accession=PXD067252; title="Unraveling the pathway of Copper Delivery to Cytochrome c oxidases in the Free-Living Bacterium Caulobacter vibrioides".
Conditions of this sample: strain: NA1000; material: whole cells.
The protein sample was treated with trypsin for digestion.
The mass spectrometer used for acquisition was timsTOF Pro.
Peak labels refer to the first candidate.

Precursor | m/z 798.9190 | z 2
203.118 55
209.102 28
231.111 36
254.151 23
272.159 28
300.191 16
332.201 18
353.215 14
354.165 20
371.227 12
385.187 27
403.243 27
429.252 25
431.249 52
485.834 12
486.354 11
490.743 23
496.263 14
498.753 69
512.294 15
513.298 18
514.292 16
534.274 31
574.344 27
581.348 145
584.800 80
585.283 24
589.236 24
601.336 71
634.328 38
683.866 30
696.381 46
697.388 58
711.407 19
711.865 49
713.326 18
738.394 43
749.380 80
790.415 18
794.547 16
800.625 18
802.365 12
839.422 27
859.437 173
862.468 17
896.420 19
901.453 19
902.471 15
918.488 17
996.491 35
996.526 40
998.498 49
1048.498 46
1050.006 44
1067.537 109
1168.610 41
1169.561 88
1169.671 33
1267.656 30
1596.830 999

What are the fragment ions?
p at 1596.83, y7 at 859.44, y5 at 581.35, y9 at 1067.54, y10++ at 584.80, y13++ at 749.38, b6 at 601.34, y8++ at 498.75, a2 at 203.12, b13++ at 711.87, y6 at 696.38, b7 at 738.39, y11++ at 634.33, y8 at 996.49, y9++ at 534.27, y12++ at 683.87, y11 at 1267.66, VTA internal at 272.16, b4 at 429.25, VTA-H2O internal at 254.15, b8 at 901.45, p-NH3++ at 790.42, VVT internal at 300.19, b5-H2O at 512.29, VVTA internal at 371.23

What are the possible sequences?
VMVVTAHYDHLGVR, probability 0.99

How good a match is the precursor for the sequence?
Calc. m/z 798.9194, error -0.5 ppm.

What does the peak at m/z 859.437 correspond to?
At m/z 859.437: y7, corresponding to the last 7 residues (YDHLGVR), charge 1+.

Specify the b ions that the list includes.
b4, b6, b7, b8 and b13.